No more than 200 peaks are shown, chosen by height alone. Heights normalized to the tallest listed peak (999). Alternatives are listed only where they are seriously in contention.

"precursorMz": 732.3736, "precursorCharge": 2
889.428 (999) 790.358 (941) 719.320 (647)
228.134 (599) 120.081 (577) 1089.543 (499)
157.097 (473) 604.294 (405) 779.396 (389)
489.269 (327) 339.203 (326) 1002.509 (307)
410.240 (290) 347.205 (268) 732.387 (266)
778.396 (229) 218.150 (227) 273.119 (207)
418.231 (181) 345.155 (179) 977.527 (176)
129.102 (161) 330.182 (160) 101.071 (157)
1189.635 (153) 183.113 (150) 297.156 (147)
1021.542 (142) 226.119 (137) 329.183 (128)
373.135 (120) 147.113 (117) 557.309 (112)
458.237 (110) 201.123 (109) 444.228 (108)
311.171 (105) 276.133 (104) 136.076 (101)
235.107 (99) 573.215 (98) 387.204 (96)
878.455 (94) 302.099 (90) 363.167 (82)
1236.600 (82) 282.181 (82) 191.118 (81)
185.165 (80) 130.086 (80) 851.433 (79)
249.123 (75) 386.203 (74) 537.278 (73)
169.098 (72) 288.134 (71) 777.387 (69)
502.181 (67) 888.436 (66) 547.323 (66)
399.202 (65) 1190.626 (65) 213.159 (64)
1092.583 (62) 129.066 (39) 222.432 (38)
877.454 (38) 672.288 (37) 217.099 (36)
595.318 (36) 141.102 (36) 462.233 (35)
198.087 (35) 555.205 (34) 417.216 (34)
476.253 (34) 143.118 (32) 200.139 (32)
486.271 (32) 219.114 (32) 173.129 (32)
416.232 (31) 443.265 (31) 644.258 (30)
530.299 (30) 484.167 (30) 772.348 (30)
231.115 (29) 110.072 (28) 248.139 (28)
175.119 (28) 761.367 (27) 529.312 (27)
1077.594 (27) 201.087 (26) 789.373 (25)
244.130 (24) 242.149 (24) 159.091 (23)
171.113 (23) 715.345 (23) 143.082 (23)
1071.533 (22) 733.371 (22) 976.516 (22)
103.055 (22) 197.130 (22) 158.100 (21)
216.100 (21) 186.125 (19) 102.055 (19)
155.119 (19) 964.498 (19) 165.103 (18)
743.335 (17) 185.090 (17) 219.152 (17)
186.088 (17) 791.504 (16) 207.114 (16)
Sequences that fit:
- VGAFSIVAN(deam)DAAEAK [almost certain]
Mass error: +1.6 ppm
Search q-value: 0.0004
Neutral mass: 1462.733 Da
Annotated peaks:
101.07	internal GA-CO
102.06	imm(E)
120.08	imm(F)
129.07	internal GA
129.10	a2+
130.09	y1-NH3+
143.08	internal AA
143.12	internal VA-CO
147.11	y1+
157.10	b2+
158.10	b2+ isotope
171.11	internal VA
185.17	internal IV-CO
191.12	internal AF-CO
200.14	a3+
201.09	internal AE
201.12	y2-NH3+
207.11	internal FS-CO
213.16	internal IV
217.10	internal FS-H2O
218.15	y2+
219.11	internal AF
219.15	y2+ isotope
228.13	b3+
235.11	internal FS
276.13	internal GAF
302.10	internal AN(deam)D
329.18	y3-H2O+
363.17	internal GAFS
373.14	internal AN(deam)DA
418.23	y4+
444.23	b5-H2O+
462.23	b5+
489.27	y5+
557.31	b6-H2O+
604.29	y6+
719.32	y7+
772.35	y8-H2O+
790.36	y8+
889.43	y9+
1002.51	y10+
1071.53	y11-H2O+
1089.54	y11+
1236.60	y12+

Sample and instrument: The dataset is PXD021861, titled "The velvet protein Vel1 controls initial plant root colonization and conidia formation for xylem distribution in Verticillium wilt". Organism(s): Verticillium dahliae JR2. The sample: strain: JR2; material: mycelium; medium: potato dextrose medium; time: 72 h growth; extract: GFP-Trap affinity pull-down. The proteins underwent trypsin digestion. Instrument for these spectra: Q Exactive HF. The peak lists were processed by MaxQuant, which moves fragments of known charge to their 1+ m/z.